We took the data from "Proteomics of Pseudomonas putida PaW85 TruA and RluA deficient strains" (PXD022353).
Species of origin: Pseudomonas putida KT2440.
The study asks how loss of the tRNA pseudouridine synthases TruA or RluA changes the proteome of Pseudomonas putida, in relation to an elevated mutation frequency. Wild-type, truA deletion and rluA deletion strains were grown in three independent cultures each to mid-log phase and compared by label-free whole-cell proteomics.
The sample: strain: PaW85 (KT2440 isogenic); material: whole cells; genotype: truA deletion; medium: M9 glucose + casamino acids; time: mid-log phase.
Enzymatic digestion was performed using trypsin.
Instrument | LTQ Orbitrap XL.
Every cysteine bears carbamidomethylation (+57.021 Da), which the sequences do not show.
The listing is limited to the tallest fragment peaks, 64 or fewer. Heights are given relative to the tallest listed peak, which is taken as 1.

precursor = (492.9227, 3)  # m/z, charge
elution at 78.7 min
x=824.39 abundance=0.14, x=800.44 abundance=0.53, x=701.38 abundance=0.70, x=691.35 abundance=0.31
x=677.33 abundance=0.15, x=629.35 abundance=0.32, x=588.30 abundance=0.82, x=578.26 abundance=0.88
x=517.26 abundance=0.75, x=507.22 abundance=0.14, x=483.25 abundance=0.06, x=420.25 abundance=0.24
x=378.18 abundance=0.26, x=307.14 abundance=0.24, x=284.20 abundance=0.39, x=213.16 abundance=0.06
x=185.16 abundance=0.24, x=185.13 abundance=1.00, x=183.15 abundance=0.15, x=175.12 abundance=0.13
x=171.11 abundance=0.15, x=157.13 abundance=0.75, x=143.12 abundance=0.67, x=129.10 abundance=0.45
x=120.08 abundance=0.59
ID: AVKQPEFVAEACK
How sure: 99%
Modifications: only the fixed ones
Precursor mass error: +1.4 ppm
Matched intensity: 41%
Backbone bonds with an ion: 7 of 12
Order not fixed by the main ion series: A1-V2, K3-E6, C12-K13
Fragment matches: immonium F = 120.08, y1-H2O = 129.10, a2 = 143.12, b2 = 171.11, y2 = 307.14, y3 = 378.18, y4 = 507.22, y5 = 578.26, y6 = 677.33, b7 = 800.44, y7 = 824.39
Probably mixed in: ALVIAPADSK/2 at m/z 492.79, with b2 = 185.13, b3 = 284.20, y5 = 517.26, y6 = 588.30, y7 = 701.38